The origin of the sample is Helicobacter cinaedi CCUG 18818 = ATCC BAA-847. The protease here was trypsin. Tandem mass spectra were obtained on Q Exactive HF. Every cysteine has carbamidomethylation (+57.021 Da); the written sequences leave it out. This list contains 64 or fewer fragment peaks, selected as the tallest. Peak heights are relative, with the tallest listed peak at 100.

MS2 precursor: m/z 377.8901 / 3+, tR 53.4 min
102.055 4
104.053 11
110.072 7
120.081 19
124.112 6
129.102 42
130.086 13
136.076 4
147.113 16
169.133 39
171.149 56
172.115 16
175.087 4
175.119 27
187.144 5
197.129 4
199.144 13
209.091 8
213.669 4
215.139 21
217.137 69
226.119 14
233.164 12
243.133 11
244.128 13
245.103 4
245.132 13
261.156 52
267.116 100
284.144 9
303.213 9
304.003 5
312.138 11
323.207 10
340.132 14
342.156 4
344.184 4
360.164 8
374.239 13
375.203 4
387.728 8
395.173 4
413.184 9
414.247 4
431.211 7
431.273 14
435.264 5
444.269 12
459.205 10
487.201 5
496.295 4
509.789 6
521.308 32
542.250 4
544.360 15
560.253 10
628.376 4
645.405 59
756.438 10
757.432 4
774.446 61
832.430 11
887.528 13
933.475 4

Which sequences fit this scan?
IMLETLQKR
Assignment confidence: confident
Could also be: none in contention

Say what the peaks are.
- imm. E, 102.06
- imm. M, 104.05
- y1, 175.12
- a2, 217.14
- b2, 245.13
- y2, 303.21
- y5++, 323.21
- int LET, 344.18
- y6++, 387.73
- y3-NH3, 414.25
- y3, 431.27
- y7-H2O++, 435.26
- y7++, 444.27
- y8++, 509.79
- y4, 544.36
- y5-NH3, 628.38
- y5, 645.41
- y6-H2O, 756.44
- y6, 774.45
- y7, 887.53

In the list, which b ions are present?
b2.

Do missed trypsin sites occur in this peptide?
The chain stayed uncut after K8, which makes 1.